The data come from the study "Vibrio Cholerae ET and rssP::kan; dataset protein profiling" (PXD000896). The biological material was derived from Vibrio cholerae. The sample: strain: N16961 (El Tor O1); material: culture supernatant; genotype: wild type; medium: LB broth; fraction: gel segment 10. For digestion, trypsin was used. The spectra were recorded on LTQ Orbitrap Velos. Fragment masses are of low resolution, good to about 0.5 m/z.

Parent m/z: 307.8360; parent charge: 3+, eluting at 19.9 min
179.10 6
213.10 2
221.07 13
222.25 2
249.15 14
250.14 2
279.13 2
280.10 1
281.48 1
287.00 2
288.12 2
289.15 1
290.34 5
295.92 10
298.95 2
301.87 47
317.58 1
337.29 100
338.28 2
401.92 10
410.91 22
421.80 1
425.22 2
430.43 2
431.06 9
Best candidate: TFTFHIR
Reliability: 0.99
Mods: none
Error: -0.7 ppm
Matched intensity: 79%
Cleavages seen: 2 of 6
Precursor neutral mass: 920.486 Da
Labelled peaks:
179.10 6 ?
213.10 2 ?
221.07 13 a2
222.25 2 ?
249.15 14 b2 or b4 2+
250.14 2 ?
279.13 2 ?
280.10 1 ?
281.48 1 ?
287.00 2 ?
288.12 2 ?
289.15 1 ?
290.34 5 ?
295.92 10 ?
298.95 2 ?
301.87 47 p-H2O 3+
317.58 1 ?
337.29 100 y5 2+
338.28 2 ?
401.92 10 y6-H2O 2+
410.91 22 y6 2+
421.80 1 ?
425.22 2 ?
430.43 2 ?
431.06 9 ?